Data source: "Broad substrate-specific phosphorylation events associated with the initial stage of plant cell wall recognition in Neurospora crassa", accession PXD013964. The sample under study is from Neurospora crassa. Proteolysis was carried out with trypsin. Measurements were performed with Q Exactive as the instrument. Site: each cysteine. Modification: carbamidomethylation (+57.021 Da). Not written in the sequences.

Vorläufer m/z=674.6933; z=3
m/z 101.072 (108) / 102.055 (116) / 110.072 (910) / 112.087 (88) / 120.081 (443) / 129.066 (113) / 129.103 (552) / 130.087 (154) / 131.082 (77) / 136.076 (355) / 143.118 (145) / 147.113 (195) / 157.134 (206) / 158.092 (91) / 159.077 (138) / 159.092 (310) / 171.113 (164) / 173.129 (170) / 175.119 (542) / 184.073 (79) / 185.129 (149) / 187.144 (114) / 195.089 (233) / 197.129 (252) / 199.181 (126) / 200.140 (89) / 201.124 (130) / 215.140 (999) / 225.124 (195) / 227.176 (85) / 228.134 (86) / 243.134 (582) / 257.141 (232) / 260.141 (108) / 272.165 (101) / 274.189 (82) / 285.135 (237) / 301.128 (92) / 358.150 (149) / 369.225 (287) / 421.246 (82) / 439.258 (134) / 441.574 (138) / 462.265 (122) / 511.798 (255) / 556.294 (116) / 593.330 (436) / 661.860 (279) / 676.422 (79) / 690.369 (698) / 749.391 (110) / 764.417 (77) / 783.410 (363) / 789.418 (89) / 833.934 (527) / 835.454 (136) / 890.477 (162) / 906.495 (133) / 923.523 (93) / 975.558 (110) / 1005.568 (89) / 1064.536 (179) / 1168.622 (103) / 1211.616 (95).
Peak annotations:
mz,ion
215.140,a2
110.072,Imm-H
690.369,y13^2
243.134,b2
175.119,y1
833.934,y15^2
593.330,y11^2
783.410,y14^2
136.076,Imm-Y
159.092,Imm-W
369.225,y3
661.860,y12^2
511.798,y10^2
195.089,internal GH
225.124,b2-H2O
171.113,internal VA
890.477,y16^2
358.150,internal GHY
143.118,internal VA-CO
835.454,y8-NH3
439.258,b4-H2O
906.495,y9-NH3
199.181,internal LI-CO
462.265,y9^2
556.294,y15^3
102.055,a1
1168.622,y11-NH3
923.523,y9
301.128,internal HY
158.092,y1-NH3
1005.568,y10-NH3
112.087,Imm-R-NH3
227.176,internal LI
764.417,y7-NH3
Candidates, best first:
* ELITWGHYVAAANARPPR (prob. 0.99)
Modifications: none
Chemical formula: C92H140N28O24
Calculated mass: 2021.0595 Da
Precursor error: -0.7 ppm
Share of listed intensity explained: 66%
From protein: Pyruvate decarboxylase (cfp, P33287)
Position in protein: 547-564
Protein's organism: Neurospora crassa
Precursor neutral mass: 2021.058 Da
Order not shown by the fragments: E1-L2, A10-R15